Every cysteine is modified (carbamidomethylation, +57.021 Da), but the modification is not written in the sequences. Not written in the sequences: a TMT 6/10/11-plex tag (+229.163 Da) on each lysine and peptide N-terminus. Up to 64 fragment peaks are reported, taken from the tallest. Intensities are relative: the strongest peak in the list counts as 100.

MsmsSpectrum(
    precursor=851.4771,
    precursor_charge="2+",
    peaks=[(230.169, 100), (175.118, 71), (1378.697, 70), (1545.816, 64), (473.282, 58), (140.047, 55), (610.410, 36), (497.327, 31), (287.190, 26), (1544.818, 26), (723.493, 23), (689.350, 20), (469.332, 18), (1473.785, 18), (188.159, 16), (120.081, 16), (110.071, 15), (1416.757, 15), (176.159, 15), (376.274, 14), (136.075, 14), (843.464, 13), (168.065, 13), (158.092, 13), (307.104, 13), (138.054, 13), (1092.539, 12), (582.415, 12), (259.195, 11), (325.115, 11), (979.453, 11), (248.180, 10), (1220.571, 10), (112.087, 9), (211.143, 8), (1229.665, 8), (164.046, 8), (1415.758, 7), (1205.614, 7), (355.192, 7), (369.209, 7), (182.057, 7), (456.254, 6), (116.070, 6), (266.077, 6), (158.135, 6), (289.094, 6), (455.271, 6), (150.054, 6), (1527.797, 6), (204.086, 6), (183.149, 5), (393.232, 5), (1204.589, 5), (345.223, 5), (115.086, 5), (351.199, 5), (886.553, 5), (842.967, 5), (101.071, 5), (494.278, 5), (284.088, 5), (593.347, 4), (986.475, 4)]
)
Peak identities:
| m/z | ion |
|---|---|
| 175.118 | y1 |
| 345.223 | y3 |
| 473.282 | y4 |
| 979.453 | y8 |
| 1092.539 | y9 |
| 1205.614 | y10 |
| 1415.758 | y12 |
| 287.190 | b1 |
| 497.327 | b3 |
| 610.410 | b4 |
| 723.493 | b5 |
| 886.553 | b6 |
| 1229.665 | b9 |
| 158.092 | y1-17 |
| 455.271 | y4-18 |
| 456.254 | y4-17 |
| 259.195 | a1 |
| 469.332 | a3 |
| 582.415 | a4 |
| 842.967 | precursor-17^2 |
| 101.071 | imm. Q |
| 112.087 | imm. R-17 |
| 136.075 | imm. Y |
| 230.169 | whole tag |
Interpretation: GPLIIYNNDQGLR - almost certain
Molecular formula: C73[13C]4H125N20[15N]O22
Monoisotopic mass: 1700.9413 Da
Share of listed intensity explained: 48%
Bonds covered: 8 of 12
Species: Nematostella vectensis
Precursor neutral mass: 1700.940 Da

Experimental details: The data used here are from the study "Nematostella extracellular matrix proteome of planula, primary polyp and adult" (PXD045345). Species: Nematostella vectensis. Recorded for this sample: material: decellularized mesoglea (extracellular matrix). Enzymatic digestion was performed using trypsin. Instrument: Q Exactive.